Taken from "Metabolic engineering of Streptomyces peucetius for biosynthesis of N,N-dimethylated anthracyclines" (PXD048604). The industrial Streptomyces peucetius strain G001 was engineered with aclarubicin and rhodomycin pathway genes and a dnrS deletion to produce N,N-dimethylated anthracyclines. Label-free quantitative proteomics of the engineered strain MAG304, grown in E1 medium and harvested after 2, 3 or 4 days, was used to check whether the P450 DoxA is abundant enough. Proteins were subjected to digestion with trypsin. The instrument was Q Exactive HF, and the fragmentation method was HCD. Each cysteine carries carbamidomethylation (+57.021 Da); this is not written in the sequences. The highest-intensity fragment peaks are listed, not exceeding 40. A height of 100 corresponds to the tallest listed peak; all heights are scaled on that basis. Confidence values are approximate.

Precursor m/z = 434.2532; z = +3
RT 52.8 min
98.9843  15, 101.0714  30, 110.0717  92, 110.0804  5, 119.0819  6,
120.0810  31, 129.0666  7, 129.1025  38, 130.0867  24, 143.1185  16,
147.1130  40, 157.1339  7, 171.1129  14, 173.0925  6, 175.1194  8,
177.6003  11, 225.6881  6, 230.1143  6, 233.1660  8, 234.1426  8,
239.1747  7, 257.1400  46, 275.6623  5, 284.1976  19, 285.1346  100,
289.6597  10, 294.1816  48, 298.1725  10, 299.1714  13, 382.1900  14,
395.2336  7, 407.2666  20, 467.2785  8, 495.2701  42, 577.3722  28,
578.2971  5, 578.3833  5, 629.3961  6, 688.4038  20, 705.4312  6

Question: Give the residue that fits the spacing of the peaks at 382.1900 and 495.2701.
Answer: The gap equals 113.0801 and corresponds to leucine or isoleucine (L/I), which has a residue mass of 113.0841.

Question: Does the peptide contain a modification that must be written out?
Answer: None to report.

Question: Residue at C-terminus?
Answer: Lysine (K)

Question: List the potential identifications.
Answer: {"HFPLTQGILFK": "99%"}

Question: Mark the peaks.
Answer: 101.0714 immonium Q | 110.0717 immonium H | 120.0810 immonium F | 129.1025 y1-H2O | 130.0867 y1-NH3 | 143.1185 internal GI-CO | 147.1130 y1 | 171.1129 internal GI | 230.1143 internal TQ | 257.1400 a2 | 284.1976 internal GIL | 285.1346 b2 | 289.6597 b5-H2O^2+ | 294.1816 y2 | 299.1714 internal QGI | 382.1900 b3 | 395.2336 y7-NH3^2+ | 407.2666 y3 | 467.2785 a4 | 495.2701 b4 | 577.3722 y5 | 688.4038 y6-NH3 | 705.4312 y6

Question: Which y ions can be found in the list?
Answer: y1, y2, y3, y5 and y6.

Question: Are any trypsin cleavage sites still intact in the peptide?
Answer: None.

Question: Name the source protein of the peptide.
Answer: Dipeptide ABC transporter ATP-binding protein (OGH68_23890, A0ABY6IE24), residues 54 to 64.